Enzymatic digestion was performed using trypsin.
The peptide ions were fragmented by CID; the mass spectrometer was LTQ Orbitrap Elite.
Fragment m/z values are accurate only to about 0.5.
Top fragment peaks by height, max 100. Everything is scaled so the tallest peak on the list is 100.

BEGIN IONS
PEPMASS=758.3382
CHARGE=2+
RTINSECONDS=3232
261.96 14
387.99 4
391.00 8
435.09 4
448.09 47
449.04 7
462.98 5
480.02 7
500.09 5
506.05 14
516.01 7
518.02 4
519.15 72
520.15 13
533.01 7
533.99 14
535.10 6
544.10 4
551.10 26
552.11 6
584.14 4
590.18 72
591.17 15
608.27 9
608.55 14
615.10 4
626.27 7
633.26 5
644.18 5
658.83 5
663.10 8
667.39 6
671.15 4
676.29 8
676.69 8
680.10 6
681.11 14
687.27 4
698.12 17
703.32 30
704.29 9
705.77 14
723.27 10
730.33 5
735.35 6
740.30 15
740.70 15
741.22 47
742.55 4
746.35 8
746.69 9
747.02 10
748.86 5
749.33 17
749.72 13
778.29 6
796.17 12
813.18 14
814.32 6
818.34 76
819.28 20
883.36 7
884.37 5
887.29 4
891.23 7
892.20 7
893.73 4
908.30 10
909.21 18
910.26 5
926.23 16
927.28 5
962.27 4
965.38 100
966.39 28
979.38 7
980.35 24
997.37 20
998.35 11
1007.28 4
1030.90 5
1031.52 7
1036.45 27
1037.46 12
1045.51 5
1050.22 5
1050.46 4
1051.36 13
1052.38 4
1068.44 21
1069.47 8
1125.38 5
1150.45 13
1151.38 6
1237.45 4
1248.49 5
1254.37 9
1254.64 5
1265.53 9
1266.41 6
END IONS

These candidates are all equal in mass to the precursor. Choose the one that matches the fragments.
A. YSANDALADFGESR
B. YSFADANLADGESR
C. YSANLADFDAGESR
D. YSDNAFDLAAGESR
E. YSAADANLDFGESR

Option D. b and y ion matches: 12 for A, 11 for B, 13 for C, 22 for D and 9 for E.

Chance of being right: 99%
Ion assignments: y2 at 261.96, y4 at 448.09, y4 iso1 at 449.04, b4-NH3 at 462.98, b4 at 480.02, y5 at 519.15, y5 iso1 at 520.15, b5-H2O at 533.01, b5-NH3 at 533.99, b5-NH3 iso1 at 535.10, b5 at 551.10, b5 iso1 at 552.11, y6 at 590.18, y6 iso1 at 591.17, y12 2+ at 633.26, y13 2+ at 676.69, b6-H2O at 680.10, b6-NH3 at 681.11, b6 at 698.12, y7 at 703.32, y7 iso1 at 704.29, precursor-H2O 2+ at 749.33, b7-NH3 at 796.17, b7 at 813.18, b7 iso1 at 814.32, y8 at 818.34, y8 iso1 at 819.28, b8-H2O at 908.30, b8-NH3 at 909.21, b8-NH3 iso1 at 910.26, b8 at 926.23, b8 iso1 at 927.28, y9 at 965.38, y9 iso1 at 966.39, b9-H2O at 979.38, b9-NH3 at 980.35, b9 at 997.37, b9 iso1 at 998.35, y10 at 1036.45, y10 iso1 at 1037.46, b10-NH3 at 1051.36, b10-NH3 iso1 at 1052.38, b10 at 1068.44, b10 iso1 at 1069.47, b11 at 1125.38, y11 at 1150.45, y11 iso1 at 1151.38, b12-NH3 at 1237.45, y12-NH3 at 1248.49, b12 at 1254.37, y12 at 1265.53, y12 iso1 at 1266.41